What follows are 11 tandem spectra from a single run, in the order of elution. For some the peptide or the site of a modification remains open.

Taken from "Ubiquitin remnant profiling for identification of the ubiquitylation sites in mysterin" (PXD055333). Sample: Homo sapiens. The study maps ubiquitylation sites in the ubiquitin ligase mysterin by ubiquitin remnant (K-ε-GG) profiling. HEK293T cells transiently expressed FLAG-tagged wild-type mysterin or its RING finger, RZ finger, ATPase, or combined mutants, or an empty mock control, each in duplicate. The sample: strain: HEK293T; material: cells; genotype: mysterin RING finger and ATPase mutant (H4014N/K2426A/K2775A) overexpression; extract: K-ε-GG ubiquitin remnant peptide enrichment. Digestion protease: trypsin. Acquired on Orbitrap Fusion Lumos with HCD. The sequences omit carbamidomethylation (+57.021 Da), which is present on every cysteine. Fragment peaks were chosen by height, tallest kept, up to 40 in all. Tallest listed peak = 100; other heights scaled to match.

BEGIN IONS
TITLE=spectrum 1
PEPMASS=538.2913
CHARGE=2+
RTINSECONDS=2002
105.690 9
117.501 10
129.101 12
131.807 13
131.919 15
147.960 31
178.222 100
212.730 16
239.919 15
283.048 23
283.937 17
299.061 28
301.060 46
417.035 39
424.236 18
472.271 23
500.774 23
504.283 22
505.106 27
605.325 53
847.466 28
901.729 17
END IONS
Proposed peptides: unassigned
Measured neutral mass: 1074.568 Da

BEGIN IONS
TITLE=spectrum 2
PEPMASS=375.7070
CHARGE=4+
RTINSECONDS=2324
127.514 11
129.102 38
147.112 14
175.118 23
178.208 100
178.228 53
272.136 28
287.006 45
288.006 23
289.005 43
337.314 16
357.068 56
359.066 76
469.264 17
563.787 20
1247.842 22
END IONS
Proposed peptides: none found
Measured neutral mass: 1498.799 Da

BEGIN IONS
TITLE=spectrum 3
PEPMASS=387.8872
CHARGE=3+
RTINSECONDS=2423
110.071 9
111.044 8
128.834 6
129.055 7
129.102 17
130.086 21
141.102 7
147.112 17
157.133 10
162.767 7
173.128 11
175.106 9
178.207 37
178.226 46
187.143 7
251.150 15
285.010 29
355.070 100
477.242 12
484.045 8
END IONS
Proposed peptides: no peptide assigned
Measured neutral mass: 1160.640 Da

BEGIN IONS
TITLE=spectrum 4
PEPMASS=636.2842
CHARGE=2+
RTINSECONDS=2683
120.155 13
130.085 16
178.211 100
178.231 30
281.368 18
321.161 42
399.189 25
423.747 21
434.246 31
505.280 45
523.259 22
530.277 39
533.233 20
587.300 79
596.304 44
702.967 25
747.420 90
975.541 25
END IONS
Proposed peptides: no peptide assigned
Measured neutral mass: 1270.554 Da

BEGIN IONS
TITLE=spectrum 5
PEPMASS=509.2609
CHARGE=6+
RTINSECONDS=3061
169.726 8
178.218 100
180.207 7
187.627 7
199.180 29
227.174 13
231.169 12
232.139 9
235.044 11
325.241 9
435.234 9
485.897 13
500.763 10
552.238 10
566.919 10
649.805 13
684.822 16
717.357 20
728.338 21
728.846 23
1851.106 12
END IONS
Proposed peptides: unassigned
Measured neutral mass: 3049.522 Da

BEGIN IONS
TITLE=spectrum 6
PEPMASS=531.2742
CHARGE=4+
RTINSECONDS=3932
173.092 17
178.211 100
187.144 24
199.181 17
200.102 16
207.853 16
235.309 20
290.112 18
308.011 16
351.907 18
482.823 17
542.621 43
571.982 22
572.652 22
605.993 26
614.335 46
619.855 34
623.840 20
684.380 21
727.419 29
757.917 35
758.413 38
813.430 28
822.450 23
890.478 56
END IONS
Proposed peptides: none found
Measured neutral mass: 2121.068 Da

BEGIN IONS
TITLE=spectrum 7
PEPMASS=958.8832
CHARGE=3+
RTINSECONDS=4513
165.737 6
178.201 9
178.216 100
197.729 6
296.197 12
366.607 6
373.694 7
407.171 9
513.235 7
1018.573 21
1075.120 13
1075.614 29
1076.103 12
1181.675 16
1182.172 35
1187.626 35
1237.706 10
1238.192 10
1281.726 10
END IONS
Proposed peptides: unknown
Measured neutral mass: 2873.628 Da

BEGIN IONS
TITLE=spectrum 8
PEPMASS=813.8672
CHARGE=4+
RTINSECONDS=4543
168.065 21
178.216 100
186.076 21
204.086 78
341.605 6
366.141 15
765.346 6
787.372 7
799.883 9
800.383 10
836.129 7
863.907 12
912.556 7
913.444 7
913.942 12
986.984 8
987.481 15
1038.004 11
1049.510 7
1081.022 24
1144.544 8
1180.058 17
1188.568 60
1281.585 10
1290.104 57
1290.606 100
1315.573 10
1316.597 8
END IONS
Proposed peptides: unassigned
Measured neutral mass: 3251.440 Da

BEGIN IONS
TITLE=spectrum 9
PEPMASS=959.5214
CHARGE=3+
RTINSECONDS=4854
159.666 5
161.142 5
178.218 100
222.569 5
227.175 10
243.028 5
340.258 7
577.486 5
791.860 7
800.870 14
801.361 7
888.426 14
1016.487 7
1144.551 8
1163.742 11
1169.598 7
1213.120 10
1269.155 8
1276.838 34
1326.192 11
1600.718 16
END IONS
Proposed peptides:
- LLLRIPLYSFSMVLVDKHGM(+15.99)DKER 0.40
- LLLRIPLYSFSM(+15.99)VLVDKHGMDKER 0.10
Measured neutral mass: 2875.542 Da
Annotated peaks, taking the likeliest candidate:
227.175  b2
340.258  b3
1016.487  y8
1269.155  y21^2+

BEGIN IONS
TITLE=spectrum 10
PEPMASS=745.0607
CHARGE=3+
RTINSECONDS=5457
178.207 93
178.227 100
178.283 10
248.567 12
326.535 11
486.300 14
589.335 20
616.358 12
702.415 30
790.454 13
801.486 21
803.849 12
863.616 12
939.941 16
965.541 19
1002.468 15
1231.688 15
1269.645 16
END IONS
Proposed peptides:
- ESSDKVLENRVLDGKLSSEK 0.30
Measured neutral mass: 2232.160 Da
Annotated peaks:
616.358  y11^2+
965.541  y17^2+
1002.468  b9
1231.688  y11

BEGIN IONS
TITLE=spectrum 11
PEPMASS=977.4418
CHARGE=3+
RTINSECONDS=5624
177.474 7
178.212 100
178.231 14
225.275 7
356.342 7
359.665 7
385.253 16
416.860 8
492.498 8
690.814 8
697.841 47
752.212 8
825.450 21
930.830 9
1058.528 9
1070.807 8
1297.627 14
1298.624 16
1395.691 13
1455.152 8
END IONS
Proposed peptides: no confident match
Measured neutral mass: 2929.304 Da